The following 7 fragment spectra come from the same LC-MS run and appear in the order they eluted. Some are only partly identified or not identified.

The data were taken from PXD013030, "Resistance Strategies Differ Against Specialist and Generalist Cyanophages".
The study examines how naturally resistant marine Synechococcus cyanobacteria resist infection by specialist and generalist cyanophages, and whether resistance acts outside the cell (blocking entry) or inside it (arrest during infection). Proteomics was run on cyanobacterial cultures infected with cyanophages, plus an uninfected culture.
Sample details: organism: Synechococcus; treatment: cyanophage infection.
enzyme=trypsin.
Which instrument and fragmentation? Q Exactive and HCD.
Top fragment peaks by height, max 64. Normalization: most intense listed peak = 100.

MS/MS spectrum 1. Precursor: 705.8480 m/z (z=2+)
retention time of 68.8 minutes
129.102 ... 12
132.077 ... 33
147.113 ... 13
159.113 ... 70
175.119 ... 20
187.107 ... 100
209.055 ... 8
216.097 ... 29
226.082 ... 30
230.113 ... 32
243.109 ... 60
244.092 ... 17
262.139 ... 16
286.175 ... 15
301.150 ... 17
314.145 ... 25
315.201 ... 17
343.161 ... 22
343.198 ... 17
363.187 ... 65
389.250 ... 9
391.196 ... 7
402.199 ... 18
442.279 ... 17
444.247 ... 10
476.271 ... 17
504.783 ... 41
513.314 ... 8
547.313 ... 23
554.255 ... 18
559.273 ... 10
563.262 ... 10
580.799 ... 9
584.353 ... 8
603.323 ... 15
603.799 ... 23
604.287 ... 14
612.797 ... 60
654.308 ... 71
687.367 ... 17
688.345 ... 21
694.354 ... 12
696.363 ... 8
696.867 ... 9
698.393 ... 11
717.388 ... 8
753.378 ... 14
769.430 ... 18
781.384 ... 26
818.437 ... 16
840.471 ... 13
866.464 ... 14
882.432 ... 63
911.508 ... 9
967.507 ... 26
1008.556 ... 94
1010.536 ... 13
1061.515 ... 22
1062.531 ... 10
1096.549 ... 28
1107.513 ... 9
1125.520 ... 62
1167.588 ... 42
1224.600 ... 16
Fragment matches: [(159.113, "a2"), (175.119, "y1"), (187.107, "b2"), (286.175, "b3"), (343.161, "int(VN[Deamidated]Q)"), (389.250, "y3"), (391.196, "y7 2+"), (442.279, "y4-H2O"), (547.313, "y5"), (554.255, "y10-H2O 2+"), (563.262, "y10 2+"), (580.799, "y11-CH4SO 2+"), (603.799, "y11-H2O 2+"), (604.287, "y11-NH3 2+"), (612.797, "y11 2+"), (694.354, "y6"), (717.388, "y7-CH4SO"), (781.384, "y7"), (818.437, "y8-CH4SO"), (882.432, "y8"), (1061.515, "y10-CH4SO"), (1107.513, "y10-H2O"), (1125.520, "y10")]
Likeliest peptide: SVVN[Deamidated]QTSM[Oxidation]SATIR
Estimated probability: 0.80
Other candidates: SVVNQ[Deamidated]TSM[Oxidation]SATIR 0.20
The fragments leave the site open.

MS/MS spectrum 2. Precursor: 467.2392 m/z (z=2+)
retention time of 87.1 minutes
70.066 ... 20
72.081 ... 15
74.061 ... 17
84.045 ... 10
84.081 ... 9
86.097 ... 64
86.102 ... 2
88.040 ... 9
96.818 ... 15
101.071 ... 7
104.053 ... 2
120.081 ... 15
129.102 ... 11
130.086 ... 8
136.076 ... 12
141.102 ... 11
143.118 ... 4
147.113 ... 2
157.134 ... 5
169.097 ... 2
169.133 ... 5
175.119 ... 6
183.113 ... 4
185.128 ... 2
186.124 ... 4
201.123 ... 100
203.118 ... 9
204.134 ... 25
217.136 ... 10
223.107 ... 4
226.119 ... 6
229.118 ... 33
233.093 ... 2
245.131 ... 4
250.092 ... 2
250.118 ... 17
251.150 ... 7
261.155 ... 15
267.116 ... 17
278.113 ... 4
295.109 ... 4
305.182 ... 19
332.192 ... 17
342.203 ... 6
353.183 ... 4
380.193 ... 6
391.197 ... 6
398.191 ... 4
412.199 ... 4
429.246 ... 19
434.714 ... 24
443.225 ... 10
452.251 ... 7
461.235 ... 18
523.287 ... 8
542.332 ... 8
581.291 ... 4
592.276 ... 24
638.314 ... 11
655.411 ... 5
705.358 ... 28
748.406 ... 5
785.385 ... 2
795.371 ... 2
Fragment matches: [(84.081, "imm. K-NH3"), (86.097, "imm. L/I"), (88.040, "a1"), (104.053, "imm. M"), (129.102, "y1-H2O"), (130.086, "y1-NH3"), (147.113, "y1"), (186.124, "y2-H2O"), (201.123, "a2"), (204.134, "y2"), (217.136, "int(LM-CO)"), (229.118, "b2"), (245.131, "int(LM)"), (342.203, "b3"), (353.183, "y6 2+"), (443.225, "y4-H2O"), (461.235, "y4"), (592.276, "y5"), (705.358, "y6")]
Likeliest peptide: DILME[Carbamidomethyl]AGK
Estimated probability: 0.20
Other candidates: DILMEAGK[Carbamidomethyl] 0.20; other 0.60
The fragments leave the site open.

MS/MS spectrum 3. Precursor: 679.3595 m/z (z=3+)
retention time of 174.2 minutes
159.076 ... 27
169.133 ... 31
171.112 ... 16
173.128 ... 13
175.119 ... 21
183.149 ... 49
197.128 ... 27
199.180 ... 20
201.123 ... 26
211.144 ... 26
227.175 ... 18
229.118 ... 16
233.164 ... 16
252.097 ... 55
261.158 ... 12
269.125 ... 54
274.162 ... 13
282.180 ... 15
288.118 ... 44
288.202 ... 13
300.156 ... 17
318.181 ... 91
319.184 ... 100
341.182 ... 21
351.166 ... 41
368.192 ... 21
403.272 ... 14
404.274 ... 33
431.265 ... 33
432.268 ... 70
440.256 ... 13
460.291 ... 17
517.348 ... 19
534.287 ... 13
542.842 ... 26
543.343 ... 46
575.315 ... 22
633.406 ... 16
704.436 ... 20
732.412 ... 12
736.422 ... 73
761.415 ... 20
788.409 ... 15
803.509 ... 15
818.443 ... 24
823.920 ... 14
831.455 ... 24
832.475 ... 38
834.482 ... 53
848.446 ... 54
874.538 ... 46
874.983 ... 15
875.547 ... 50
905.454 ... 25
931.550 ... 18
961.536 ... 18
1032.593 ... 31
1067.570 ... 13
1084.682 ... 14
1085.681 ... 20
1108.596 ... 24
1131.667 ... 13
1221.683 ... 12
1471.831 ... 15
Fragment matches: [(159.076, "b2"), (175.119, "y1"), (288.118, "b3"), (460.291, "y4"), (575.315, "y5"), (732.412, "y13 2+"), (761.415, "y7"), (818.443, "y15 2+"), (848.446, "y8"), (874.983, "y16 2+"), (961.536, "y9"), (1108.596, "y10"), (1221.683, "y11")]
Likeliest peptide: TGEIGDGK[Carbamidomethyl]IFISSVDSVVR
Estimated probability: 0.70
Other candidates: other 0.30

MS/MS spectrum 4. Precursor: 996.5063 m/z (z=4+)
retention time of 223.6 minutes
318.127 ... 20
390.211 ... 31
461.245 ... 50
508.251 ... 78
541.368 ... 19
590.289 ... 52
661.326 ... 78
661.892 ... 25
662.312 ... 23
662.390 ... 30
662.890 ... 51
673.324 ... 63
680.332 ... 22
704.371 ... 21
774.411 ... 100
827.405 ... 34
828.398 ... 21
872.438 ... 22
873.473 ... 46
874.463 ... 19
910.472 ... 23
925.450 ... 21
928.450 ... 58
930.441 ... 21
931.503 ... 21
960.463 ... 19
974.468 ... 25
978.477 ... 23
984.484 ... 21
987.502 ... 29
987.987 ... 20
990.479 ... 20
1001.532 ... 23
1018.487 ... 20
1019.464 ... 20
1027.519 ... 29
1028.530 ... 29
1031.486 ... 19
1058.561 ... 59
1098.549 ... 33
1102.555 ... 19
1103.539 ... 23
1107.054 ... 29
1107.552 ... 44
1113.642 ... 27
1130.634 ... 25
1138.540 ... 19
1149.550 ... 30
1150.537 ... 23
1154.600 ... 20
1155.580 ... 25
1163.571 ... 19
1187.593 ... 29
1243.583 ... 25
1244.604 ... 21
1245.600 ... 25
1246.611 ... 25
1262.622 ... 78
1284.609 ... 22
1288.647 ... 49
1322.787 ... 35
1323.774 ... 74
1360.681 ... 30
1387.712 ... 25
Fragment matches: [(318.127, "b2"), (390.211, "y3"), (461.245, "y4"), (508.251, "int(PPNAQ)"), (590.289, "y5"), (661.326, "y6"), (774.411, "y7"), (872.438, "b8"), (873.473, "y8"), (1001.532, "y9"), (1058.561, "y10"), (1098.549, "y21-NH3 2+"), (1107.054, "y21 2+"), (1107.552, "y21 2+ isotope"), (1149.550, "b10"), (1187.593, "y11"), (1244.604, "b11-H2O"), (1245.600, "b11-NH3"), (1246.611, "b11-NH3 isotope"), (1262.622, "b11"), (1288.647, "y12"), (1360.681, "y26 2+"), (1387.712, "y13")]
Likeliest peptide: MWVLAGDVYNLPPNAQPVVQGDTEVTEGQVLAEASQR picked at isotope +1
Estimated probability: 0.85
Other candidates: other 0.15

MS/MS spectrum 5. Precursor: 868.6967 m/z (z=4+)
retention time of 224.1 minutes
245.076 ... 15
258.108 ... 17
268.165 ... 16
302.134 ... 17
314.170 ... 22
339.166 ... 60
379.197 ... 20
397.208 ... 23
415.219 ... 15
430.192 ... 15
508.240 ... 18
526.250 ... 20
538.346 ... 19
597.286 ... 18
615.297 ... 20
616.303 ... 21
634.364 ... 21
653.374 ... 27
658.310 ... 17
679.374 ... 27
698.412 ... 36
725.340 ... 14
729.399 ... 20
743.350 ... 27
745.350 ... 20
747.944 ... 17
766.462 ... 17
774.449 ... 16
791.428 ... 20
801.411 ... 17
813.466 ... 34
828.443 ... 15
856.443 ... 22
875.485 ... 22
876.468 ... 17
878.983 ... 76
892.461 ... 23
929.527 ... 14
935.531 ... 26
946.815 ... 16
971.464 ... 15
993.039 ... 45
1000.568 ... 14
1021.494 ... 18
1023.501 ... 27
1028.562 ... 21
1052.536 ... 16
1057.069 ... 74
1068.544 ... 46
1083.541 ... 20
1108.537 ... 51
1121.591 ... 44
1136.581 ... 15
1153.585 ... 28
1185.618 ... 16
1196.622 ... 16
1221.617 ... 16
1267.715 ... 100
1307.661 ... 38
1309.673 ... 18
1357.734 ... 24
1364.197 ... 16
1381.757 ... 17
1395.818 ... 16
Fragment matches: [(245.076, "int(DE)"), (258.108, "int(EQ)"), (268.165, "int(PGL)"), (302.134, "int(TEA)"), (314.170, "b3"), (397.208, "b4-H2O"), (415.219, "b4"), (430.192, "int(TEAQ)"), (526.250, "b5-H2O"), (538.346, "y4"), (597.286, "b6-H2O"), (615.297, "b6"), (616.303, "b6 isotope"), (634.364, "y11 2+"), (653.374, "y5"), (698.412, "y12 2+"), (725.340, "b7-H2O"), (743.350, "b7"), (747.944, "y13 2+"), (766.462, "y6"), (813.466, "y14 2+"), (828.443, "a8"), (856.443, "b8"), (878.983, "y15 2+"), (929.527, "y7"), (935.531, "y16 2+"), (971.464, "b9"), (993.039, "y17 2+"), (1000.568, "y8"), (1028.562, "y18 2+"), (1057.069, "y19 2+"), (1121.591, "y20 2+"), (1185.618, "y21 2+"), (1267.715, "y11"), (1307.661, "y23 2+"), (1364.197, "y24 2+"), (1395.818, "y12")]
Likeliest peptide: EAITEAQLDEQEGADIMMVKPGLAYLDIIHR picked at isotope +2
Estimated probability: 0.90

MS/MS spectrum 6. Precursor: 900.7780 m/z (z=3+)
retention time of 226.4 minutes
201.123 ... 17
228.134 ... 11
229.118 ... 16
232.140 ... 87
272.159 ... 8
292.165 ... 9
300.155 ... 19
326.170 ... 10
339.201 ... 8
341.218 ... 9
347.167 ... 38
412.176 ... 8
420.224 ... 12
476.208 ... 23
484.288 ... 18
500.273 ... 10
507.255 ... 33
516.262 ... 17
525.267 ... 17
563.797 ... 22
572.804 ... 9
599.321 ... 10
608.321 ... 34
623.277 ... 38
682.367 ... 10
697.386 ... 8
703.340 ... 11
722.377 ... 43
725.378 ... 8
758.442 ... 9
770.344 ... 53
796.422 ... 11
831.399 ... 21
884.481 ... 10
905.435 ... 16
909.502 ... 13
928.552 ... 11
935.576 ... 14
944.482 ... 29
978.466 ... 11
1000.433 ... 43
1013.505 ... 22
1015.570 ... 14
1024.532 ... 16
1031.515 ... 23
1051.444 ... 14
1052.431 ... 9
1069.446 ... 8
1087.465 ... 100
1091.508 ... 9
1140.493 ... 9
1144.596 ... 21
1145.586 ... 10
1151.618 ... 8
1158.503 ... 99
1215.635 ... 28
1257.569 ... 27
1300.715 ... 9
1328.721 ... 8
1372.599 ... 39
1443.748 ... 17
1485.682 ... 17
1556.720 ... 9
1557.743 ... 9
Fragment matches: [(201.123, "int(IS)"), (229.118, "int(LD)"), (232.140, "y2"), (272.159, "int(SLA)"), (292.165, "int(YK)"), (300.155, "int(ALD)"), (347.167, "y3"), (420.224, "b4"), (476.208, "y4"), (507.255, "b10-H2O 2+"), (516.262, "b10 2+"), (525.267, "int(PGEQI)"), (563.797, "b11-H2O 2+"), (572.804, "b11 2+"), (599.321, "b12-H2O 2+"), (608.321, "b12 2+"), (623.277, "y5"), (703.340, "b7"), (722.377, "b14 2+"), (770.344, "y6"), (831.399, "b8"), (944.482, "b9"), (1000.433, "y8"), (1013.505, "b10-H2O"), (1031.515, "b10"), (1087.465, "y9"), (1140.493, "y10-H2O"), (1144.596, "b11"), (1158.503, "y10"), (1215.635, "b12"), (1257.569, "y11"), (1300.715, "a13"), (1328.721, "b13"), (1372.599, "y12"), (1443.748, "b14"), (1485.682, "y13"), (1556.720, "y14")]
Likeliest peptide: AGYKPGEQISLALDVASTEFFEN[Deamidated]GR
Estimated probability: 0.99

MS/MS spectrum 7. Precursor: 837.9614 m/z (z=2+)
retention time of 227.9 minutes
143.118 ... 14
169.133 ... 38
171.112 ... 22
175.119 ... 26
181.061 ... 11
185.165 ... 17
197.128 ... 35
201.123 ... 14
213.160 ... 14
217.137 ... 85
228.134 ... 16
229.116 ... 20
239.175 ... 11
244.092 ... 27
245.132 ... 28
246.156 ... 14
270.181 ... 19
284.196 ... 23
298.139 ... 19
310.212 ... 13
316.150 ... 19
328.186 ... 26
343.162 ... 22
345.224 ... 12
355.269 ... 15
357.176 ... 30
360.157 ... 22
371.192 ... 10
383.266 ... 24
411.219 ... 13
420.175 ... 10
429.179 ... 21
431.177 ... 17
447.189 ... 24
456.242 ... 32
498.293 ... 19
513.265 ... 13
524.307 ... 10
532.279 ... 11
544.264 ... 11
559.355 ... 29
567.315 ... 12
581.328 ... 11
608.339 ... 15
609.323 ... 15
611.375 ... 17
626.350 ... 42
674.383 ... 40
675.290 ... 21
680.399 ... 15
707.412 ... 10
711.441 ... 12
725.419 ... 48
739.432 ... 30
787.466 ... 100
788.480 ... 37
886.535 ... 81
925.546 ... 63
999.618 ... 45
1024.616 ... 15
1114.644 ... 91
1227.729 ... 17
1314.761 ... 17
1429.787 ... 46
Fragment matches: [(143.118, "int(VA-CO)"), (171.112, "int(VA)"), (175.119, "y1"), (185.165, "int(LV-CO)"), (201.123, "int(SL)"), (213.160, "int(LV)"), (217.137, "a2"), (229.116, "int(ID)"), (245.132, "b2"), (246.156, "y2"), (284.196, "int(IVA)"), (298.139, "int(IDS-H2O)"), (316.150, "int(IDS)"), (328.186, "int(DLV)"), (345.224, "y3"), (360.157, "b3"), (429.179, "b4-H2O"), (431.177, "int(DSLD)"), (447.189, "b4"), (559.355, "y5"), (674.383, "y6"), (787.466, "y7"), (886.535, "y8"), (999.618, "y9"), (1114.644, "y10"), (1227.729, "y11"), (1314.761, "y12"), (1429.787, "y13")]
Likeliest peptide: MIDSLDLVIDTIVAR picked at isotope +1
Estimated probability: 0.99